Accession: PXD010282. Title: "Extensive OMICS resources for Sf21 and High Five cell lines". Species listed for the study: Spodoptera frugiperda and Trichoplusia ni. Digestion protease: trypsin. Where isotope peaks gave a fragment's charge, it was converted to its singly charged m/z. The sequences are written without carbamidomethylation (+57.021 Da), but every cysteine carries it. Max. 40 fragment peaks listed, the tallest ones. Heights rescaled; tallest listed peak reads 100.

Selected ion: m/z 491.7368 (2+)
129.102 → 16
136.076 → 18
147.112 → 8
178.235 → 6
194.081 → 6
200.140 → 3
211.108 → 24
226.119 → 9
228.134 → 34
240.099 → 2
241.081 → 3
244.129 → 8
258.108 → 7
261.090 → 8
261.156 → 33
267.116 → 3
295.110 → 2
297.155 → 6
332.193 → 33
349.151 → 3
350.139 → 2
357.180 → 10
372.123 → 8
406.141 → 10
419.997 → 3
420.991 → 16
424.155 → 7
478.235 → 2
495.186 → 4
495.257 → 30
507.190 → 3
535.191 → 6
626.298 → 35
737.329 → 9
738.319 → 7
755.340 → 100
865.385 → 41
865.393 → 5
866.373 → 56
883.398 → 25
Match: VQEMYANK
Est. probability: 99%
PTMs: none | Theoretical neutral mass: 981.4590 Da | Error: +0.1 ppm | Backbone bonds with an ion: 7 of 7 | Protein: Large ribosomal subunit protein mL62 (LOC113492242, A0A7E5VAW8) | Taxon: Trichoplusia ni | Precursor neutral mass: 981.459 Da
Annotated peaks: 147.112 -> y1 | 261.156 -> y2 | 332.193 -> y3 | 495.257 -> y4 | 626.298 -> y5 | 755.340 -> y6 | 883.398 -> y7 | 228.134 -> b2 | 357.180 -> b3 | 129.102 -> y1-H2O | 244.129 -> y2-NH3 | 478.235 -> y4-NH3 | 737.329 -> y6-H2O | 738.319 -> y6-NH3 | 865.385 -> y7-H2O | 866.373 -> y7-NH3 | 211.108 -> b2-NH3 | 200.140 -> a2 | 240.099 -> QE-H2O internal | 258.108 -> QE internal | 261.090 -> EM internal | 267.116 -> MY-CO internal | 295.110 -> MY internal | 349.151 -> YAN internal | 406.141 -> EMY-H2O internal | 424.155 -> EMY internal | 136.076 -> imm(Y)